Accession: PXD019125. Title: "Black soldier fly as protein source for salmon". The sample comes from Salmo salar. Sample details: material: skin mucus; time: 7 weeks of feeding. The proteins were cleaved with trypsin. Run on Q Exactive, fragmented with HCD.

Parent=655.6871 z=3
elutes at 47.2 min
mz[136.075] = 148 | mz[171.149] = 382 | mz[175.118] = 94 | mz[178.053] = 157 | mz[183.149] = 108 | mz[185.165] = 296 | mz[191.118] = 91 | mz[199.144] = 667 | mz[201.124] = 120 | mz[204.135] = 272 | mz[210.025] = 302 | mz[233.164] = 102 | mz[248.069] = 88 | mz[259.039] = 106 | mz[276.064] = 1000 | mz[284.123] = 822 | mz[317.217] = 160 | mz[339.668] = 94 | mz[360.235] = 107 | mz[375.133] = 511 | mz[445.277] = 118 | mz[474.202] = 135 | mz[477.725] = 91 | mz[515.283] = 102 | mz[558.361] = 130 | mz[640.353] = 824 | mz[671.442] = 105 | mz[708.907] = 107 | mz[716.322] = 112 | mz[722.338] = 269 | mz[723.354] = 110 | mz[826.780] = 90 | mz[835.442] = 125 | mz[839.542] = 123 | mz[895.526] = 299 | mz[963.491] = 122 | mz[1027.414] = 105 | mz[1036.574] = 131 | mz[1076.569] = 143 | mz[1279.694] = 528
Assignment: DC(cam)VVVLPDATSHIIQLGK [0.99]
Monoisotopic mass: 1964.0401 Da | Measured neutral mass: 1964.039 Da | Stretches of unproven order: D1-C2, V5-L6, P7-T10, S11-H12, G17-K18
Fragment annotation:
- internal-VV-CO, 171.15
- internal-VV, 199.14
- y2, 204.14
- a2, 248.07
- b2, 276.06
- internal-PDA, 284.12
- y3, 317.22
- b3, 375.13
- y4, 445.28
- b4, 474.20
- y5, 558.36
- y12²⁺, 640.35
- y6, 671.44
- y8, 895.53
- y12, 1279.69